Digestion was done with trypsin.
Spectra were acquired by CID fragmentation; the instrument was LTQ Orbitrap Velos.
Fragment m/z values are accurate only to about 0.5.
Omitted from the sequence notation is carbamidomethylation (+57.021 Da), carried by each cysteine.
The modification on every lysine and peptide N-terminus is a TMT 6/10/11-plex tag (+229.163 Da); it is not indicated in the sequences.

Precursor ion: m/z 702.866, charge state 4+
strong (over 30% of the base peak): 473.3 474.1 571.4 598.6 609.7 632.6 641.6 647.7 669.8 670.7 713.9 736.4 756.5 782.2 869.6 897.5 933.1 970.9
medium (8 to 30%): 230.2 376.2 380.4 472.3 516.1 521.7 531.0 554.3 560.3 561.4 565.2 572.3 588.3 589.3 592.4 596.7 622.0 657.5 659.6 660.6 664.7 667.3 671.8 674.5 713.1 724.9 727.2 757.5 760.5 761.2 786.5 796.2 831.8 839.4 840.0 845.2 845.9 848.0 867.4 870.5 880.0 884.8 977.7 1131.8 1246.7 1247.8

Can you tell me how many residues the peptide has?
It has 20 residues.

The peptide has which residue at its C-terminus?
Arginine (R)

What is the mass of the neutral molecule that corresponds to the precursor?
Evaluating 4 × (m/z − 1.00728) gives 2807.435 Da.

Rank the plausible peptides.
1. ELVQGLFDDHSFMDGENIKR 0.99

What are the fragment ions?
y4++ = 380.4, b2 = 472.3, y6++ = 473.3, y7++ = 531.0, y12+++ = 560.3, b3 = 571.4, b3 13C = 572.3, y13+++ = 598.6, y14+++ = 647.7, y9++ = 669.8, y10++ = 713.9, b5 = 756.5, b5 13C = 757.5, y11++ = 782.2, y12++ = 839.4, b6 = 869.6, b6 13C = 870.5, y14++ = 970.9, b8 = 1131.8, b9 = 1246.7, b9 13C = 1247.8

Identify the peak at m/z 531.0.
Peak at m/z 531.0, assigned y7++: the last 7 residues (DGENIKR), charge 2+.

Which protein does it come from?
Endoplasmic reticulum oxidoreductin 1 (PCAL00307_LOCUS2498, A0A7S3ZLW1), residues 306 to 325; it is shared, with other genes numbering 2.